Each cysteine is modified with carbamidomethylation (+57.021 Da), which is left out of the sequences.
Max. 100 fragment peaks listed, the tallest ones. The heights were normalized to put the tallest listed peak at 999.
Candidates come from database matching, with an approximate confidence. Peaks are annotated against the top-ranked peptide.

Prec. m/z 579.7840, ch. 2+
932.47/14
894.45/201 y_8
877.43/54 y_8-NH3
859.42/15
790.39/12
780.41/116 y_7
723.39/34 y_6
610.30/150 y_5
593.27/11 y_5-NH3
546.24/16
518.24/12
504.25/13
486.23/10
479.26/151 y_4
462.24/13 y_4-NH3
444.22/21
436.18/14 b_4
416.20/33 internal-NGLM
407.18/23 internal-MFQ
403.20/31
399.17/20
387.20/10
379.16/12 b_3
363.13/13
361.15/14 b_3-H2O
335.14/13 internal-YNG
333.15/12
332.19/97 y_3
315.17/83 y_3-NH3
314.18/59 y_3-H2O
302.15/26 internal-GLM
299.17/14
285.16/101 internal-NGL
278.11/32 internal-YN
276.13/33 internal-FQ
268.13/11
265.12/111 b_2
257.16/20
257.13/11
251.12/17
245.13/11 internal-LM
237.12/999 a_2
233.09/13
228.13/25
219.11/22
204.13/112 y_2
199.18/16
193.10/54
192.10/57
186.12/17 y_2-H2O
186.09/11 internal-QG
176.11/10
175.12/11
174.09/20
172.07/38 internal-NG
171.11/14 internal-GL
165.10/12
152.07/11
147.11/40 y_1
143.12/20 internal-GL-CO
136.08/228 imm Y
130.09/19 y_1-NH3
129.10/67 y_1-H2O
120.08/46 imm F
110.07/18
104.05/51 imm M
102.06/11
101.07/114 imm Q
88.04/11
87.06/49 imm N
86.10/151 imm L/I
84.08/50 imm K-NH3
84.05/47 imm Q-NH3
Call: TYNGLMFQGK, 99%
PTMs: none; Theoretical neutral mass: 1157.5539 Da; Precursor error: -0.4 ppm; Matched intensity: 86%; Cleavages seen: 8 of 9; Protein: uracil phosphoribosyltransferase (FUG_LOCUS343227, A0A2H3HQA5); Order not shown by the fragments: T1-Y2

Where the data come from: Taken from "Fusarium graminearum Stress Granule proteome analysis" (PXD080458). Taxon: Fusarium graminearum. The sample: extract: stress granule-enriched fraction. The digesting enzyme was trypsin. Instrument for these spectra: Q Exactive.